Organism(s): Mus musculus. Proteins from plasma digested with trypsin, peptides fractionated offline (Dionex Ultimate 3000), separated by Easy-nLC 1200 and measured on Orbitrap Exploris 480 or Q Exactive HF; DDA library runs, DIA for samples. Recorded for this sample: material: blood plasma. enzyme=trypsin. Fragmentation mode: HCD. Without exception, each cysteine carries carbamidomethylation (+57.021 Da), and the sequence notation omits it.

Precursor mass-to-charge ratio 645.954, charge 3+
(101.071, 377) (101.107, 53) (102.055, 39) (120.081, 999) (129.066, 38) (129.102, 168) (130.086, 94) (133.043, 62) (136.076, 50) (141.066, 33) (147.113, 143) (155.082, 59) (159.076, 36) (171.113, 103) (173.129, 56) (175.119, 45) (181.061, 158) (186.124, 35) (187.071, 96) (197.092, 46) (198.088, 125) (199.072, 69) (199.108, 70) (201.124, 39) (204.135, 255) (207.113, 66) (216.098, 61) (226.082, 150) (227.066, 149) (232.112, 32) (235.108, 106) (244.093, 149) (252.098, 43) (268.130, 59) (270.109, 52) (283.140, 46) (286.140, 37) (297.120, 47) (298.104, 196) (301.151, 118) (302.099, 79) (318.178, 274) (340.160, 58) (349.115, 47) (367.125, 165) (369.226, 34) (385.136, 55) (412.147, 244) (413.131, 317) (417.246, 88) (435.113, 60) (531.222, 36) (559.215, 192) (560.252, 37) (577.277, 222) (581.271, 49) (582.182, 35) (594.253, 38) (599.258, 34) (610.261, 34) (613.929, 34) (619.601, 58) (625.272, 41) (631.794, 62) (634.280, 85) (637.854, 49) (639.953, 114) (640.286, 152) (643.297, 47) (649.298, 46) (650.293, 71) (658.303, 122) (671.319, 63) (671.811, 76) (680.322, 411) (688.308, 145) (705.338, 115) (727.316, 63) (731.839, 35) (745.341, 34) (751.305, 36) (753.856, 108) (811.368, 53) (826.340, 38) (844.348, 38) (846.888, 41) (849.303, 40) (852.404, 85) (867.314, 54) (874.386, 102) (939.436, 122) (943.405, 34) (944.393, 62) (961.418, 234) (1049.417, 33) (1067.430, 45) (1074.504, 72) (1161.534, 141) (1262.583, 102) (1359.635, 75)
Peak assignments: no ion series assigned
Proposed sequence: unassigned
Neutral mass: 1934.840 Da